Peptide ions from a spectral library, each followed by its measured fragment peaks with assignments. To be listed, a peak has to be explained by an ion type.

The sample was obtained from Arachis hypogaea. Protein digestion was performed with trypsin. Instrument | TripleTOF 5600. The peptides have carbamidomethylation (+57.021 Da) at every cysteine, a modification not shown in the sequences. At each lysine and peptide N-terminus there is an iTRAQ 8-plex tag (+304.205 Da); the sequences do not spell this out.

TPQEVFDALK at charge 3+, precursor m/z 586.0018
    305.211 : 6 [tag ion]
    355.161 : 31 [int. PQE]
    406.259 : 100 [b1]
    451.316 : 92 [y1]
    454.230 : 7 [int. PQEV]
    485.296 : 5 [b2-H2O]
    564.394 : 33 [y2]
    631.357 : 31 [b3]
    635.431 : 13 [y3]
    732.447 : 5 [y4-H2O]
    742.401 : 7 [b4-H2O]
    750.470 : 8 [y4]
    760.403 : 62 [b4]
    859.493 : 6 [b5]
    897.545 : 7 [y5]
Chance of being right: 99%

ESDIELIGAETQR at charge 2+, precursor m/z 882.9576
    175.121 : 72 [y1]
    305.212 : 83 [tag ion]
    404.221 : 44 [y3]
    434.260 : 72 [b1]
    661.322 : 89 [y6]
    749.409 : 82 [b4]
    774.411 : 61 [y7]
    873.968 : 89 [prec-H2O^2]
    878.454 : 72 [b5]
    887.486 : 70 [y8]
    1016.529 : 69 [y9]
    1104.598 : 84 [b7]
    1129.641 : 72 [y10]
    1331.660 : 100 [y12]
    1462.751 : 84 [b11]
Chance of being right: 99%

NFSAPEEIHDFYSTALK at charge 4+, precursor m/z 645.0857
    110.073 : 42 [imm(H)]
    136.076 : 23 [imm(Y)]
    199.108 : 9 [int. PE-CO]
    227.102 : 13 [int. PE]
    253.093 : 26 [int. HD]
    305.212 : 18 [tag ion]
    356.146 : 28 [int. PEE]
    400.163 : 11 [int. HDF]
    419.254 : 66 [b1]
    451.317 : 100 [y1]
    469.231 : 9 [int. PEEI]
    538.328 : 12 [a2]
    564.407 : 20 [y2]
    566.323 : 28 [b2]
    635.342 : 25 [b3-H2O]
    635.438 : 6 [y3]
    653.344 : 25 [b3]
    706.384 : 8 [b4-H2O]
    721.312 : 9 [int. PEEIHD]
    724.382 : 22 [b4]
    950.483 : 7 [b6]
    1079.538 : 19 [b7]
    1192.623 : 11 [b8]
    1329.664 : 7 [b9]
    1444.703 : 38 [b10]
    1591.774 : 18 [b11]
    1754.825 : 7 [b12]
    1823.880 : 7 [b13-H2O]
Chance of being right: 99%

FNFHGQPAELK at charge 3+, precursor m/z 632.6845
    110.073 : 100 [imm(H)]
    195.089 : 12 [int. HG]
    305.212 : 21 [tag ion]
    323.147 : 9 [int. HGQ]
    342.157 : 7 [int. FHG]
    451.319 : 56 [y1]
    452.280 : 43 [b1]
    518.278 : 11 [b6^2]
    538.326 : 16 [a2]
    548.318 : 10 [b2-H2O]
    564.395 : 21 [y2]
    566.324 : 54 [b2]
    685.391 : 32 [a3]
    693.450 : 10 [y3]
    695.387 : 11 [b3-H2O]
    713.379 : 85 [b3]
    822.454 : 22 [a4]
    850.450 : 12 [b4]
    861.551 : 18 [y5]
    907.469 : 37 [b5]
    1035.514 : 25 [b6]
Chance of being right: 99%